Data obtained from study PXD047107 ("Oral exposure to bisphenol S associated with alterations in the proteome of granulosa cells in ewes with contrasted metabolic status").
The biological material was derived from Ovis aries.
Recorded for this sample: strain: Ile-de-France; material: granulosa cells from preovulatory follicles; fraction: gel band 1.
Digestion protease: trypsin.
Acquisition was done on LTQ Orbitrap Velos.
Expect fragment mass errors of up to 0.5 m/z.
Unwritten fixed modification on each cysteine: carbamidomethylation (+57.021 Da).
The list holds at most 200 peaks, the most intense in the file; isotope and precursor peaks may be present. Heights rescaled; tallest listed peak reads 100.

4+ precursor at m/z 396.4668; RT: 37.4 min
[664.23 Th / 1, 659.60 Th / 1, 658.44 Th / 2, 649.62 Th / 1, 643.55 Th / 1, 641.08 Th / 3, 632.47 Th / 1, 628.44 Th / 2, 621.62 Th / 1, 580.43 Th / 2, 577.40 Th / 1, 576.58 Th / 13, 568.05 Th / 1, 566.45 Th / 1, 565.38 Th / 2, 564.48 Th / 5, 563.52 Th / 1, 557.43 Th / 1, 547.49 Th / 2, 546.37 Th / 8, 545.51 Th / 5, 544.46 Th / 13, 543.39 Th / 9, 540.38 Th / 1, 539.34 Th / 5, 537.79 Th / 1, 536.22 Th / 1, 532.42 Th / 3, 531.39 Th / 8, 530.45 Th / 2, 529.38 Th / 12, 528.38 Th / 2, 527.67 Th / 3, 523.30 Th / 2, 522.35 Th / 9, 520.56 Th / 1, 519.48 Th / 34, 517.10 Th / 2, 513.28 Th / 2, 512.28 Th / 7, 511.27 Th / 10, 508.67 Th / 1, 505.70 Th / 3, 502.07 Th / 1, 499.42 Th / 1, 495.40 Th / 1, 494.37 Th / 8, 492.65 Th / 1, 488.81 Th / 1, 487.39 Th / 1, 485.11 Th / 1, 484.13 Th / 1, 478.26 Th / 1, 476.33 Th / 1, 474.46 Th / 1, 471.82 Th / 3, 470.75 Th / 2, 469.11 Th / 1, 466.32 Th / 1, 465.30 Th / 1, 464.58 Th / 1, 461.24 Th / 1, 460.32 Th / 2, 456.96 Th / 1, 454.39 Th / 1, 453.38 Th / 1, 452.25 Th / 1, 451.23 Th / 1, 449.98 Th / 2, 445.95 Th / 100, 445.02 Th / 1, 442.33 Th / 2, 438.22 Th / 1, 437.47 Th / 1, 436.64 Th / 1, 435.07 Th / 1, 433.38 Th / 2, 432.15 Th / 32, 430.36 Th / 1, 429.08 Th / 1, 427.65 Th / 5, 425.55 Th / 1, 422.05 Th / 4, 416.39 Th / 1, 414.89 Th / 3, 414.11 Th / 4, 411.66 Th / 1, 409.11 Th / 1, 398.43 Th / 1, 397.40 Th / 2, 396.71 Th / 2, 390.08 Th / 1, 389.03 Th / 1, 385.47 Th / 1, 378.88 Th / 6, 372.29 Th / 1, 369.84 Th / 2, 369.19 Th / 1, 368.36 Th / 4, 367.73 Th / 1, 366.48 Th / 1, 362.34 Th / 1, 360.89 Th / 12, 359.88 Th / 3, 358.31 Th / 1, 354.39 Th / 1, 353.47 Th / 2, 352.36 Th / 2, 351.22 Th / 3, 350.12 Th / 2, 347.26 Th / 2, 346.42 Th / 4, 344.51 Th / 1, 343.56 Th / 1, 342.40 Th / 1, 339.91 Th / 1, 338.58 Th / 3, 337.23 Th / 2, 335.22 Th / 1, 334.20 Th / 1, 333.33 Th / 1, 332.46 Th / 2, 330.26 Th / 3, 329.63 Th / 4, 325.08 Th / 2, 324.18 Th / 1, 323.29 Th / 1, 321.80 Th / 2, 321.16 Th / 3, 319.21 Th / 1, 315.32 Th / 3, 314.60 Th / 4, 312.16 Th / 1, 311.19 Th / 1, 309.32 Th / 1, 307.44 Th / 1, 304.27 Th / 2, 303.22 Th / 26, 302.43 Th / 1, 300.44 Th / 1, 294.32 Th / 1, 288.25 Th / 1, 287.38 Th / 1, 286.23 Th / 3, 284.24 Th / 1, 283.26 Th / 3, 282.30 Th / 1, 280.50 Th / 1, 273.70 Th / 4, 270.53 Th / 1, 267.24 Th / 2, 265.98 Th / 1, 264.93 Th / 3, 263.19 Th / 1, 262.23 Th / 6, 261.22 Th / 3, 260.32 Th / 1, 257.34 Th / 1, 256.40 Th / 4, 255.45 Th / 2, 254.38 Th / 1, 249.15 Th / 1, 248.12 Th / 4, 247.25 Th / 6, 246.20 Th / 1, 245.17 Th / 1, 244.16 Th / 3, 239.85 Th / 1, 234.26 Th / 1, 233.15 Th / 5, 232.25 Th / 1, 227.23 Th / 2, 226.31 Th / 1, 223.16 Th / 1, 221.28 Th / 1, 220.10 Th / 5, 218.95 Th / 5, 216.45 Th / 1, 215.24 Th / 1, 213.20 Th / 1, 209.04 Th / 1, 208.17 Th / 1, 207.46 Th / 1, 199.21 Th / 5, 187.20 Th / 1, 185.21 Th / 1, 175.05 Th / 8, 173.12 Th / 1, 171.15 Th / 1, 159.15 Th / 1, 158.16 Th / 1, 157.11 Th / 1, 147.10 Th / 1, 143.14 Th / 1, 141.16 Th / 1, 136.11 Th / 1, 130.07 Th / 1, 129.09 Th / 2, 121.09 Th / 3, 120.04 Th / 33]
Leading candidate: LREHLAGLFNEQR, firm, 99%
Mass error: +0.3 ppm | Intensity explained: 41% | Precursor neutral mass: 1581.838 Da | Order not shown by the fragments: L1-A6, G7-L8
Peak annotations: b8^2 at 445.95 | b9^2 at 519.48 | imm. F at 120.04 | y3 at 432.15 | y2 at 303.22 | b10^2 at 576.58 | b6^2 at 360.89 | y4 at 546.37 | y1 at 175.05 | y4+i at 547.49